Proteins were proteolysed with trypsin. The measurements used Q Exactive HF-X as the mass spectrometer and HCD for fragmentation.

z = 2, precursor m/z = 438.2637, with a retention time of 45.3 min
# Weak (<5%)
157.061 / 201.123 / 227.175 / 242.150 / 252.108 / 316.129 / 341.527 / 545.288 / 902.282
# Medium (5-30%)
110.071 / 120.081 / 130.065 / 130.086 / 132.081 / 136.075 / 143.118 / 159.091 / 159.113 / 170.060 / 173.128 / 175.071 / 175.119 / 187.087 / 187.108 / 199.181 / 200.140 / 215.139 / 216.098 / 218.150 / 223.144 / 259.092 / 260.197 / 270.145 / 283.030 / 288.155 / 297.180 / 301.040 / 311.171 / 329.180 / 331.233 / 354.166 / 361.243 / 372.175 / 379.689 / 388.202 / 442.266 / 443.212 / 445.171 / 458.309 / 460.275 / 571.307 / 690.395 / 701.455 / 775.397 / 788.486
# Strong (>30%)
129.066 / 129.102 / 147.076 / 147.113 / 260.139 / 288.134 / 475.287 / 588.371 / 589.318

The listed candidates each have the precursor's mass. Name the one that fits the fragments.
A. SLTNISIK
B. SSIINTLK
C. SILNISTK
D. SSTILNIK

It is B, SSIINTLK.

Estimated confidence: almost certain
Labelled peaks: {"y1-H2O": 129.102, "y1-NH3": 130.086, "a2": 147.076, "y1": 147.113, "b2-H2O": 157.061, "b2": 175.071, "y2": 260.197, "b3-H2O": 270.145, "b3": 288.155, "internal-INT-H2O": 311.171, "internal-INT": 329.180, "y3": 361.243, "internal-IINT": 442.266, "y4": 475.287, "y5": 588.371, "y6": 701.455, "y7": 788.486}